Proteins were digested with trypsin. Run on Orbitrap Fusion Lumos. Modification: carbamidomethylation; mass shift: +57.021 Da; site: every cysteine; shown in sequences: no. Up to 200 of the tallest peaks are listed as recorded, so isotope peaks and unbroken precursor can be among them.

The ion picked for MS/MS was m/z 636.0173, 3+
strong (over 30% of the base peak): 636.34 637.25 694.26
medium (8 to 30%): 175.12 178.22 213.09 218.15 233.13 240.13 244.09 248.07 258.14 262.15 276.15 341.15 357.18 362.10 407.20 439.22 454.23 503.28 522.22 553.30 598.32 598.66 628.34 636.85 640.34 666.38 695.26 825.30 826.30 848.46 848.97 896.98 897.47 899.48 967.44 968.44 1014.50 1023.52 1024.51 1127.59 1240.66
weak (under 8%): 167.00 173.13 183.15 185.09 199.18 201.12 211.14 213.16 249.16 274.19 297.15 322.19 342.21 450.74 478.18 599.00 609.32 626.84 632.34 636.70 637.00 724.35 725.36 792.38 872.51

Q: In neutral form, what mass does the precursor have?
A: The value is 1905.030 Da, the product of (m/z − 1.00728) and 3.

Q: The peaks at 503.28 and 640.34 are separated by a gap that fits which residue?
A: Gap of 137.06 observed, consistent with residue mass 137.06 for histidine (H).

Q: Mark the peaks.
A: 218.15 -> y2 +AK, 503.28 -> y5 +GVE, 640.34 -> y6 +H, 899.48 -> y8 +MK, 1014.50 -> y9 +D, 1127.59 -> y10 +L, 1240.66 -> y11 +I, 848.46 -> y15²⁺, 896.98 -> y16²⁺ +P, 598.32 -> y16³⁺, 211.14 -> b2 +IP, 454.23 -> b4 +DQ, 666.38 -> b6 +LV, 201.12 -> y2-NH3, 183.15 -> a2, 341.15 -> internal-PDQ, 357.18 -> internal-DQL, 598.66 -> y16³⁺ isotope, 599.00 -> y16³⁺ 2nd isotope, 897.47 -> y16²⁺ isotope

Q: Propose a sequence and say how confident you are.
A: IPDQLVILDMKHGVEAK (near certain, 99%)